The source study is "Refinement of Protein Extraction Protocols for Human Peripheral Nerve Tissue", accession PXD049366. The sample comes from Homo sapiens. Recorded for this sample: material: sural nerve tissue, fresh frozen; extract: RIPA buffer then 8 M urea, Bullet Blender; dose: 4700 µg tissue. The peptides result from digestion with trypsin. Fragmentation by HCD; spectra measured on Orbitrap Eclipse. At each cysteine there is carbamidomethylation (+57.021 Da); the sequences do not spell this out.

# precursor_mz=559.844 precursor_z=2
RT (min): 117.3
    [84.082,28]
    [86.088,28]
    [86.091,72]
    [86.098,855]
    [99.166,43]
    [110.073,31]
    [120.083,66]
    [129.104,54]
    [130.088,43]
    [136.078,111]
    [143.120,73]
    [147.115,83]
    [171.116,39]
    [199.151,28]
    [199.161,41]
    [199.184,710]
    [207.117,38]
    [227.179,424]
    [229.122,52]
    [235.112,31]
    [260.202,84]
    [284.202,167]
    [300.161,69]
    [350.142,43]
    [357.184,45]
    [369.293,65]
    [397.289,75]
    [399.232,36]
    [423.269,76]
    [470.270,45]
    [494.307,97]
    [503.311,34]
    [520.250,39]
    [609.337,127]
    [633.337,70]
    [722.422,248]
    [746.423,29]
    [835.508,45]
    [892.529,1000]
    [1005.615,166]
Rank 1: ILGLLDAYLK
Confidence: 0.99
Alternatives: nothing close
Mods: none
Formula: C54H91N11O14
Theoretical neutral mass: 1117.6747 Da
Share of listed intensity explained: 90%
Protein: Elongation factor 1-gamma (EEF1G, P26641)
Stretches of unproven order: none
What each peak is: 147.115: y1+ | 260.202: y2+ | 423.269: y3+ | 494.307: y4+ | 609.337: y5+ | 722.422: y6+ | 835.508: y7+ | 892.529: y8+ | 1005.615: y9+ | 503.311: y9++ | 227.179: b2+ | 284.202: b3+ | 397.289: b4+ | 129.104: y1-H2O+ | 130.088: y1-NH3+ | 199.184: a2+ | 369.293: a4+ | 143.120: internal LG-CO | 171.116: internal LG | 207.117: internal AY-CO | 229.122: internal LD | 235.112: internal AY | 300.161: internal LDA | 350.142: internal DAY | 399.232: internal GLLD | 84.082: immonium K-NH3 | 86.098: immonium L/I | 136.078: immonium Y